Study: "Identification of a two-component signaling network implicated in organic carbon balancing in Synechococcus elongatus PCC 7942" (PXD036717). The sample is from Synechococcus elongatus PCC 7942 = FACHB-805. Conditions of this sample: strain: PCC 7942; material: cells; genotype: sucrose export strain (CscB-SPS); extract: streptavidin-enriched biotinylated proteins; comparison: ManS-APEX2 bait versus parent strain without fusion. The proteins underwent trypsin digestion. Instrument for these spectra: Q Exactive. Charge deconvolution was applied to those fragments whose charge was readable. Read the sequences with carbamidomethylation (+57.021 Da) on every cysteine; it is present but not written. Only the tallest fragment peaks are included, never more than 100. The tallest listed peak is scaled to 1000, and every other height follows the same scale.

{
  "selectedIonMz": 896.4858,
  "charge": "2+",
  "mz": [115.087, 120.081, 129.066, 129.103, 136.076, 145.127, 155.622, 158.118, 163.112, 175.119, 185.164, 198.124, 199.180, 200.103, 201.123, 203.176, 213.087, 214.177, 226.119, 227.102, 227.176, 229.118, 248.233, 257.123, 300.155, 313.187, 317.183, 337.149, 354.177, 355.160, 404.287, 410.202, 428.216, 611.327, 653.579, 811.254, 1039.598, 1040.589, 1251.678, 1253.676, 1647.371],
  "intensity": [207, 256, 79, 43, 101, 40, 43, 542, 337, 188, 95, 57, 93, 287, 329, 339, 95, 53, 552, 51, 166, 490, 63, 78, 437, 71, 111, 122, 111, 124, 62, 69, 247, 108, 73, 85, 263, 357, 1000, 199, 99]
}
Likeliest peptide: DLAQLPDPLGQIQIDR
Conf.: strong
Runners-up: none found
Modified residues: none; Theoretical neutral mass: 1790.9527 Da; Error: +2.4 ppm; Intensity explained: 38%; Cleavages seen: 6 of 15; Protein: Gamma-glutamyl phosphate reductase (proA, Q31KX4); Protein positions: 88-103; Precursor neutral mass: 1790.957 Da; Residues the ladder does not order: D1-L2, P6-D7, P8-D15
Peaks accounted for: y1 175.119 | a2 201.123 | b2 229.118 | b3 300.155 | internal LAQ 313.187 | b4-18 410.202 | b4 428.216 | y9 1039.598 | y11 1251.678